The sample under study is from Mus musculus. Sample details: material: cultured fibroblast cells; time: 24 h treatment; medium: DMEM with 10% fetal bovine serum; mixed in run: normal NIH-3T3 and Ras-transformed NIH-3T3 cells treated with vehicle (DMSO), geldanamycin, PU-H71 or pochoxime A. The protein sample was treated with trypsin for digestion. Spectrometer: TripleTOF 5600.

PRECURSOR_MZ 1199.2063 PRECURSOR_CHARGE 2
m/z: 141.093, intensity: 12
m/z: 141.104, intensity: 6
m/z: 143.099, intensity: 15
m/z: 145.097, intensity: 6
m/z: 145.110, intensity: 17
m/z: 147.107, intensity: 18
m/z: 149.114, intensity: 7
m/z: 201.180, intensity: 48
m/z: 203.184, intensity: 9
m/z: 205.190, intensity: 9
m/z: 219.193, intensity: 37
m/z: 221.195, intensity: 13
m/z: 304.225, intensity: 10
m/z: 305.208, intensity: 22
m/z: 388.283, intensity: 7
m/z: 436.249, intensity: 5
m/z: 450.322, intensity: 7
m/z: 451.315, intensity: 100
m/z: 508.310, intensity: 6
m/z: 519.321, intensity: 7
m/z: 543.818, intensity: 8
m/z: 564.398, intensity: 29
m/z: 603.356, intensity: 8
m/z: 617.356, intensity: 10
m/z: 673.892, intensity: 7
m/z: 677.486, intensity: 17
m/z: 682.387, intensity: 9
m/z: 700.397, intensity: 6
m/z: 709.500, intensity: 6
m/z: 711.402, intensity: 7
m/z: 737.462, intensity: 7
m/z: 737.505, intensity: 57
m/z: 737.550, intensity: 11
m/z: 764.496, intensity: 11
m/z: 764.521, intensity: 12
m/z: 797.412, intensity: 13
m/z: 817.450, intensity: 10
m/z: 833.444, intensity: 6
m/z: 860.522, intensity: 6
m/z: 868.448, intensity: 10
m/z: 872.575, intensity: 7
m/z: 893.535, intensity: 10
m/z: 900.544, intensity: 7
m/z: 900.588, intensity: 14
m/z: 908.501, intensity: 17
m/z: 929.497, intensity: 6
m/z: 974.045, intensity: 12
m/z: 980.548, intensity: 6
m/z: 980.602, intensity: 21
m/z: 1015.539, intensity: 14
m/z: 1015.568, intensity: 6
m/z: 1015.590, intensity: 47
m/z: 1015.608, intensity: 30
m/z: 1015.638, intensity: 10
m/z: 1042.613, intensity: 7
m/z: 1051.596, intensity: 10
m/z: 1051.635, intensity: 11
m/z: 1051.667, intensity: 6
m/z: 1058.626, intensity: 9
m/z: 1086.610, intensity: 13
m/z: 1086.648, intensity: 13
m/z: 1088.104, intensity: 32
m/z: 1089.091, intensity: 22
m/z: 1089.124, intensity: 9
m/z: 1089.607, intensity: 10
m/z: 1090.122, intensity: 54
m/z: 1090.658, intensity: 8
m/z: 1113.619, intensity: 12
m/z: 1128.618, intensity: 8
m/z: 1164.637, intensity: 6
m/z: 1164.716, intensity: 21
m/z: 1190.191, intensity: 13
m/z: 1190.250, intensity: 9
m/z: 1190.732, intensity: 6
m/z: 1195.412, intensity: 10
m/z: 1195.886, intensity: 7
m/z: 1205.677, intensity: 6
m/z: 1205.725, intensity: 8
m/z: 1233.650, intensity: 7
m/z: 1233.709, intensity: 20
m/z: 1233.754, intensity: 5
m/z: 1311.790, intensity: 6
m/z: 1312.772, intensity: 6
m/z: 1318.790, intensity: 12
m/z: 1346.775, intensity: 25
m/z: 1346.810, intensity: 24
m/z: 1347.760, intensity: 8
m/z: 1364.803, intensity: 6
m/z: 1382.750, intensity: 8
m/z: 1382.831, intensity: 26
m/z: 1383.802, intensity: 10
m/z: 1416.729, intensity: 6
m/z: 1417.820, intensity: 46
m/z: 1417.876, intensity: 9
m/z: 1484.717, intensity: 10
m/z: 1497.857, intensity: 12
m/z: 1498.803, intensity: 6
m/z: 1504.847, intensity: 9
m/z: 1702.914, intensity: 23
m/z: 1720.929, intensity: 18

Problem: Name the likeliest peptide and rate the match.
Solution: [iTRAQ8plex]-K[iTRAQ8plex]YDAFLASESLIK[iTRAQ8plex]
Estimated confidence: very high

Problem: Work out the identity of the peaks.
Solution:
y1	451.315
b1	737.505
b7	1417.820
b3	1015.608
y2	564.398
y10	1382.831
b6	1346.810
b10-H2O	1702.914
y6	980.602
y8	1164.716
b5	1233.709
b10	1720.929
y3	677.486
b11-H2O(2+)	908.501
b2	900.588
b4	1086.648
prec-H2O(2+)	1190.191
y11	1497.857
y4	764.521
b12(2+)	974.045
y7	1051.635
b9(2+)	817.450
b8	1504.847
a2	872.575
b6(2+)	673.892
y9	1311.790
y10-H2O	1364.803

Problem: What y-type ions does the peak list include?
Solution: y1, y2, y3, y4, y6, y7, y8, y9, y10 and y11.

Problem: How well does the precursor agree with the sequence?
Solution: Calculation gives m/z 1199.2114, hence an error of -4.3 ppm.